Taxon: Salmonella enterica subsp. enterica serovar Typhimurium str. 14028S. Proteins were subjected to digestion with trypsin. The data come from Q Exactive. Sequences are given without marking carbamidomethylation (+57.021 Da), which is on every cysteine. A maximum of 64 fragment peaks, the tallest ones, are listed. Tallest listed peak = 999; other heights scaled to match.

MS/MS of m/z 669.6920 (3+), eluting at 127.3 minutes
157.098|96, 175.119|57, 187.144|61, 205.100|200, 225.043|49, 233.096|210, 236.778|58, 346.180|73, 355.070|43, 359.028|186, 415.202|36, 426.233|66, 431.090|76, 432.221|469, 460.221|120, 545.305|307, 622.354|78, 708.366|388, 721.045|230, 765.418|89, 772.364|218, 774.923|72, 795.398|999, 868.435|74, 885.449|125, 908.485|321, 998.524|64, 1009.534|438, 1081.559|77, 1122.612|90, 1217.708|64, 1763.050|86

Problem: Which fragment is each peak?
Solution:
- 175.119: y1+ +R
- 432.221: y4+ +GAE
- 545.305: y5+ +L
- 708.366: y6+ +Y
- 795.398: y7+ +S
- 908.485: y8+ +L
- 1009.534: y9+ +T
- 1122.612: y10+ +L
- 233.096: b2+ +TM
- 346.180: b3+ +L
- 460.221: b4+ +N
- 772.364: b8+
- 885.449: b9+ +L
- 998.524: b10+ +L
- 765.418: y15-H2O++
- 1081.559: b11-H2O+
- 205.100: a2+
- 426.233: internal PGSAL

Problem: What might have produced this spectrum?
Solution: TMLNPGSALLTLSYLGAER, high

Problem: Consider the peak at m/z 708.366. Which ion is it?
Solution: What appears at m/z 708.366 is y6+, namely the last 6 residues (YLGAER), charge 1+.

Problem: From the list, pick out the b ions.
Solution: b2, b3, b4, b8, b9 and b10.

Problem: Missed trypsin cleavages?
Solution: Count: 0.